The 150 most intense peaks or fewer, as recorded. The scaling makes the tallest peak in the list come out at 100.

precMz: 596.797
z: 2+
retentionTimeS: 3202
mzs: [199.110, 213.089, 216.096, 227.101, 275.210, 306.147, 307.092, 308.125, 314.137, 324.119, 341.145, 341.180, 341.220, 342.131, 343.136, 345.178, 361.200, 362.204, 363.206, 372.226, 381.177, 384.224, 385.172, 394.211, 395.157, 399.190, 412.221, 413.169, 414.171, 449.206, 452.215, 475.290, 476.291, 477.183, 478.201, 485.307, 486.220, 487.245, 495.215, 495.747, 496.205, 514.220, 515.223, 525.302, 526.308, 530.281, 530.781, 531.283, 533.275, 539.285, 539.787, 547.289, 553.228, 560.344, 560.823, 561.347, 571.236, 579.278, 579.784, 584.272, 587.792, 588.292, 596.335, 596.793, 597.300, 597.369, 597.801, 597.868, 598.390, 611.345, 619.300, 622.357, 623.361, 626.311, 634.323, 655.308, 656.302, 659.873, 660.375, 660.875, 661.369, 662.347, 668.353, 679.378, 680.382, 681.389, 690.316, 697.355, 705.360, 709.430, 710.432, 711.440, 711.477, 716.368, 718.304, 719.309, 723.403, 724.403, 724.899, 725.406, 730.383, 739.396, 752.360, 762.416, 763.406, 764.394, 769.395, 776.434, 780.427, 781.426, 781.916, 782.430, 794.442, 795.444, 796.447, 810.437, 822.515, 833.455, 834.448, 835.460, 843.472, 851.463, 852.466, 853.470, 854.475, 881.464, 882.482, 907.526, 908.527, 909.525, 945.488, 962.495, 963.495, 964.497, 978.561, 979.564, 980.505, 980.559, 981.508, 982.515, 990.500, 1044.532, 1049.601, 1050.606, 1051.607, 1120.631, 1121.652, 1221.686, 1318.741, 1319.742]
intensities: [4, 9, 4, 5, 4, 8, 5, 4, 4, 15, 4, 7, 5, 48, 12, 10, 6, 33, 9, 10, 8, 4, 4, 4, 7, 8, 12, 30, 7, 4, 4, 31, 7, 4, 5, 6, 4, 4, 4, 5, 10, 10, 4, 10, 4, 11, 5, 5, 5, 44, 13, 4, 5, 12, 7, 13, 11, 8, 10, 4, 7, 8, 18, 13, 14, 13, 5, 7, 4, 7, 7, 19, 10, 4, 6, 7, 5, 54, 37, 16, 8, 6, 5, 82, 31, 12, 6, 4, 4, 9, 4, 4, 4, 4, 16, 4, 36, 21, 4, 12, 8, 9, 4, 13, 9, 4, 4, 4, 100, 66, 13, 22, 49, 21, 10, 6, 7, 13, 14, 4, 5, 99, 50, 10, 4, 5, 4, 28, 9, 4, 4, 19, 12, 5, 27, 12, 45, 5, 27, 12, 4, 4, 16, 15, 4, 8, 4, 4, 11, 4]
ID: DPEATGFINTK (99%)
Modifications: none | Matched intensity: 58% | Cleavages seen: 8 of 10 | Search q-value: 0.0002 | Order not fixed by the main ion series: N9-K11
Interpreted peaks: y3 = 362.20; y4 = 475.29; y5 = 622.36; y6 = 679.38; y7 = 780.43; y8 = 851.46; y9 = 980.51; y10²⁺ = 539.29; b2 = 213.09; b3 = 342.13; b4 = 413.17; b5 = 514.22; b6 = 571.24; b7 = 718.30; y3-NH3 = 345.18; y6-NH3 = 662.35; y7-H2O = 762.42; y7-NH3 = 763.41; y8-H2O = 833.46; y9-H2O = 962.50; y10-H2O²⁺ = 530.28; b3-H2O = 324.12; b4-H2O = 395.16; b5-H2O = 496.21; b6-H2O = 553.23; a3 = 314.14; a4 = 385.17; a5 = 486.22; a7 = 690.32; p-H2O²⁺ = 587.79; p²⁺ = 596.79; int. PE-CO = 199.11; int. NT = 216.10; int. PE = 227.10; int. TGF = 306.15; int. PEAT = 399.19; b3 iso1 = 343.14; y3 iso1 = 363.21; b4 iso1 = 414.17; y4 iso1 = 476.29; b5 iso1 = 515.22; y10-H2O²⁺ iso1 = 530.78; y10-H2O²⁺ iso2 = 531.28; y10²⁺ iso1 = 539.79; p-H2O²⁺ iso1 = 588.29; p²⁺ iso1 = 597.30; p²⁺ iso2 = 597.80; y5 iso1 = 623.36; y6 iso1 = 680.38; y6 iso2 = 681.39; b7 iso1 = 719.31; y7 iso1 = 781.43; y7 iso2 = 782.43; y8 iso1 = 852.47; y8 iso2 = 853.47; y8 iso3 = 854.48; y9-H2O iso1 = 963.50; y9-H2O iso2 = 964.50; y9 iso1 = 981.51; y9 iso2 = 982.52

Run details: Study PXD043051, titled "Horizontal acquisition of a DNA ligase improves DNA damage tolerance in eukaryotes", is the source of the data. The specimen is from Adineta vaga. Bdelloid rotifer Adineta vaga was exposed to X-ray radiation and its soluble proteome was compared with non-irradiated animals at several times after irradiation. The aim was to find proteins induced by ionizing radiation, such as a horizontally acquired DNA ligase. Sample conditions: material: whole animal soluble protein extract. Proteins were subjected to digestion with trypsin. Spectrometer: timsTOF Pro.